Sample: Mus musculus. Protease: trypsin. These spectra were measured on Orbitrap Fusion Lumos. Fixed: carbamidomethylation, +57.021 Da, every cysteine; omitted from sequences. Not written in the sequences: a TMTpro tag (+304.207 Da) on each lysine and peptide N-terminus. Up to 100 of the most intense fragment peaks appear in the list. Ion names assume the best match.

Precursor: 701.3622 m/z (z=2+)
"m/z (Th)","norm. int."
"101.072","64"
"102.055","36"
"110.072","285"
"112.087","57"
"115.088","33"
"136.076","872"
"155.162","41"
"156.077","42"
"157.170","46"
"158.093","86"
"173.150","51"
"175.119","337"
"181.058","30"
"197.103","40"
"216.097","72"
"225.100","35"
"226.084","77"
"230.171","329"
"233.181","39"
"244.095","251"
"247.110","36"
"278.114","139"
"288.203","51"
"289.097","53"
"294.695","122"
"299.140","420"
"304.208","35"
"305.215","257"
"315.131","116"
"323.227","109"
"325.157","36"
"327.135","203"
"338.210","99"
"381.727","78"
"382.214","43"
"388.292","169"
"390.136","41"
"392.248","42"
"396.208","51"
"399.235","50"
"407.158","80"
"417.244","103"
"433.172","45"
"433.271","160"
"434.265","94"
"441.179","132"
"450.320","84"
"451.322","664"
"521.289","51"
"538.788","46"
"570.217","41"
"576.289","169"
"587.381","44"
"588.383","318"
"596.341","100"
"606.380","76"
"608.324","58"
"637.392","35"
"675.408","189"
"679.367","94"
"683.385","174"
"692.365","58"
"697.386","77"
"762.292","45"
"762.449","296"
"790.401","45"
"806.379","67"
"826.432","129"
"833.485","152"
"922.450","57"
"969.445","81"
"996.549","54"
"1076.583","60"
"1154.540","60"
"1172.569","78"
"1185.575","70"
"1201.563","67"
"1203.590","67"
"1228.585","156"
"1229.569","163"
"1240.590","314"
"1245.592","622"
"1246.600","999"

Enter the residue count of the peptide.
Length: 8 residues.

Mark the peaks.
136.076  immonium Y
175.119  y1
305.215  tag ion
576.289  y4
433.271  b1
826.432  b4
596.341  b2
679.367  b3-H2O
158.093  y1-NH3
969.445  y7
697.386  b3
806.379  y6
101.072  immonium Q
692.365  precursor-H2O^2+
112.087  immonium R-NH3
288.203  y2
399.235  y3-NH3
102.055  immonium E

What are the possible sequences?
  QYTECQLR (95%)

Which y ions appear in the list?
y1, y2, y4, y6 and y7.